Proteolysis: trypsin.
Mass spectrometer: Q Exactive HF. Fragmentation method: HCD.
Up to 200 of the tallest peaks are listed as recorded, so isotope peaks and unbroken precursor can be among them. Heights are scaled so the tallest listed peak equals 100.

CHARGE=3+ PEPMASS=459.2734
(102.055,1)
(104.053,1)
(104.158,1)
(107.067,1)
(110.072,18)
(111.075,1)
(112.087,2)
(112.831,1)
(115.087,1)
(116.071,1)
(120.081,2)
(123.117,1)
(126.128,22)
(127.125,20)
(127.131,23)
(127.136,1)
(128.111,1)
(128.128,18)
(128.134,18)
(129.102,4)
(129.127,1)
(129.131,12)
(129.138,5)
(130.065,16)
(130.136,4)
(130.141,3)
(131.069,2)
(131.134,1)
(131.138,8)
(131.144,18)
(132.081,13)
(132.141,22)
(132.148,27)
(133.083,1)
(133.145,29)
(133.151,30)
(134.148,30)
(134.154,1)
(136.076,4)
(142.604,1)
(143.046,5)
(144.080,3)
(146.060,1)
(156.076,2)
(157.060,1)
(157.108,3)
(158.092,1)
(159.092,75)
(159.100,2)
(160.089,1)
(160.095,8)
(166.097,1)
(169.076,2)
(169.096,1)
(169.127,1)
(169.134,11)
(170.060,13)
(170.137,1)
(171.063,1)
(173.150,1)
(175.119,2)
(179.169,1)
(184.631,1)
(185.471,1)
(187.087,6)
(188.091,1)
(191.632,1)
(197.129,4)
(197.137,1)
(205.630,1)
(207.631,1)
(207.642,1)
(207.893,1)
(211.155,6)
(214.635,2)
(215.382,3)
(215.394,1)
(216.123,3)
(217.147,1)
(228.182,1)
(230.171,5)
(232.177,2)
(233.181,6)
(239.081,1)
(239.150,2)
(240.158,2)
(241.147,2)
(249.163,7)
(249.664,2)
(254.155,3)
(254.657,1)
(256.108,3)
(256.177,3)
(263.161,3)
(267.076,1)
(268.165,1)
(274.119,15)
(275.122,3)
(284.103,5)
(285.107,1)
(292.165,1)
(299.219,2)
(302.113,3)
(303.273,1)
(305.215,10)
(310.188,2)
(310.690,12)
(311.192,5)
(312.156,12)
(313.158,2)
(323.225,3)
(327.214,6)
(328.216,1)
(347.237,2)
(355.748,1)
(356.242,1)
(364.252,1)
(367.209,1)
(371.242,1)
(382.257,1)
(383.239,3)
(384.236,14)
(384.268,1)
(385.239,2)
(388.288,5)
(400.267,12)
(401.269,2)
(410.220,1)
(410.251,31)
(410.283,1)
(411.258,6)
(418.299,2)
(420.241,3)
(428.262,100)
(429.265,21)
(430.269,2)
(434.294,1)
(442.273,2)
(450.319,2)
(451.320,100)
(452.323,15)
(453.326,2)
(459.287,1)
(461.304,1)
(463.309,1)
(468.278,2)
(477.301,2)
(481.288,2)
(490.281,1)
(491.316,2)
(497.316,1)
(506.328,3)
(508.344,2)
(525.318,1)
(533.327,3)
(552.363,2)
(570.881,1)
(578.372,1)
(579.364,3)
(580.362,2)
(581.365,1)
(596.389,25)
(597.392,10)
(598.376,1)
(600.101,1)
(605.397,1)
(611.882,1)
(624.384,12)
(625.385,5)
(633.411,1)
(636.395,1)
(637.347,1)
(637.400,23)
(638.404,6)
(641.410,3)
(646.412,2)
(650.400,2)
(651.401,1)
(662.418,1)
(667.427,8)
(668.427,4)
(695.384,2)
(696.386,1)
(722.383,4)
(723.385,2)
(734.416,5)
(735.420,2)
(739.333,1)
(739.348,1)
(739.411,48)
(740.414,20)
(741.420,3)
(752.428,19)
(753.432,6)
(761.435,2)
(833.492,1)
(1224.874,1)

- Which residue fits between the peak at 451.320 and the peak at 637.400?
  Spacing 186.080 -> tryptophan (W), residue mass 186.079.

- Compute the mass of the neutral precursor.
  1374.798 Da, from (m/z − 1.00728) × 3.

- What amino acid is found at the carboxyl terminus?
  That is lysine (K).

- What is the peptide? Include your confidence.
  RVATPVDWK(+304.21), very high

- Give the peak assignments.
  - imm. R-NH3, 112.087
- b2-NH3++, 120.081
- reporter ion, 126.128
- reporter ion, 127.125
- reporter ion, 127.131
- reporter ion, 127.136
- reporter ion, 128.128
- reporter ion, 128.134
- reporter ion, 129.127
- reporter ion, 129.131
- reporter ion, 129.138
- reporter ion, 130.136
- reporter ion, 130.141
- reporter ion, 131.134
- reporter ion, 131.138
- reporter ion, 131.144
- reporter ion, 132.141
- reporter ion, 132.148
- reporter ion, 133.145
- reporter ion, 133.151
- reporter ion, 134.148
- reporter ion, 134.154
- imm. W, 159.092
- imm. W isotope, 160.095
- int PV-CO, 169.134
- int PV-CO isotope, 170.137
- int PV, 197.129
- b4-H2O++, 205.630
- b4++, 214.635
- a2, 228.182
- b2-NH3, 239.150
- b5-H2O++, 254.155
- b5-H2O++ isotope, 254.657
- b2, 256.177
- b5++, 263.161
- int DW-CO, 274.119
- int DW-CO isotope, 275.122
- a3, 299.219
- int DW, 302.113
- intact tag, 305.215
- b3-NH3, 310.188
- y2-NH3++, 310.690
- y2-NH3++ isotope, 311.192
- int PVD, 312.156
- int PVD isotope, 313.158
- b3, 327.214
- b3 isotope, 328.216
- a4, 400.267
- a4 isotope, 401.269
- b4-H2O, 410.251
- b4-H2O isotope, 411.258
- b4, 428.262
- b4 isotope, 429.265
- b4 2nd isotope, 430.269
- y1-NH3, 434.294
- y1, 451.320
- y1 isotope, 452.323
- y1 2nd isotope, 453.326
- a5, 497.316
- b5, 525.318
- a6, 596.389
- a6 isotope, 597.392
- b6, 624.384
- b6 isotope, 625.385
- y2, 637.400
- y2 isotope, 638.404
- b7-NH3, 722.383
- b7-NH3 isotope, 723.385
- y3-H2O, 734.416
- y3-H2O isotope, 735.420
- b7, 739.411
- b7 isotope, 740.414
- b7 2nd isotope, 741.420
- y3, 752.428
- y3 isotope, 753.432
- y4-H2O, 833.492

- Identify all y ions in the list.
  y1, y2 and y3.

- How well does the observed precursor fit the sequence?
  By calculation the m/z is 459.2721, which means an error of +2.9 ppm.